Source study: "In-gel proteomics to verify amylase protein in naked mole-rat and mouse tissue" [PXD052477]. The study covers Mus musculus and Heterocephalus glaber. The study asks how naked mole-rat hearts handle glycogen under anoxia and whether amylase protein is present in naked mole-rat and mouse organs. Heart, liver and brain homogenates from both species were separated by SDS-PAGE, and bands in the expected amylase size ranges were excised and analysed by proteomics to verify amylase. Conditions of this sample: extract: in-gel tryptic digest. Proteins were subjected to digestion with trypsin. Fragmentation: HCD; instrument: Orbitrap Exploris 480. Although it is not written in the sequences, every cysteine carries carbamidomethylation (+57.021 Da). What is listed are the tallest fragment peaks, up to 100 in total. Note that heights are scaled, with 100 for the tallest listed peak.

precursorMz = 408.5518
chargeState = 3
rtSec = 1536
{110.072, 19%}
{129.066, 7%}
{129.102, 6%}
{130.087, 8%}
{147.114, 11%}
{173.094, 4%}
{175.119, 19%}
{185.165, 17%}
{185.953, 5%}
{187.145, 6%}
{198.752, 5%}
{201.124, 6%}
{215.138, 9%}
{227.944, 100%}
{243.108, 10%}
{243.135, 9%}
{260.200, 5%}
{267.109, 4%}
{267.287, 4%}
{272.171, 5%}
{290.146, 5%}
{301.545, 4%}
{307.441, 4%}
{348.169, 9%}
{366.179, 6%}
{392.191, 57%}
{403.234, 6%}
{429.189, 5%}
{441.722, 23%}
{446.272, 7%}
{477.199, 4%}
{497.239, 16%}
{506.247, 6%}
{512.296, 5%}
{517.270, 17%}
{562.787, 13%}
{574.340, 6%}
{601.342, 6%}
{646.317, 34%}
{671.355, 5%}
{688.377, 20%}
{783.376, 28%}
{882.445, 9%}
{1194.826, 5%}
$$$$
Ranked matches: {"VLEVHENLDR": 0.99}
Modifications: none; Bonds covered: 9 of 9; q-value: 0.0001; Residues the ladder does not order: none
Fragment annotation: 175.119 y1, 290.146 y2, 403.234 y3, 517.270 y4, 646.317 y5, 783.376 y6, 392.191 y6++, 882.445 y7, 441.722 y7++, 506.247 y8++, 562.787 y9++, 497.239 y8-H2O++, 185.165 a2, 215.138 int. LE-CO, 243.135 int. LE, 267.109 int. HE, 348.169 int. EVH-H2O, 366.179 int. EVH, 110.072 immonium H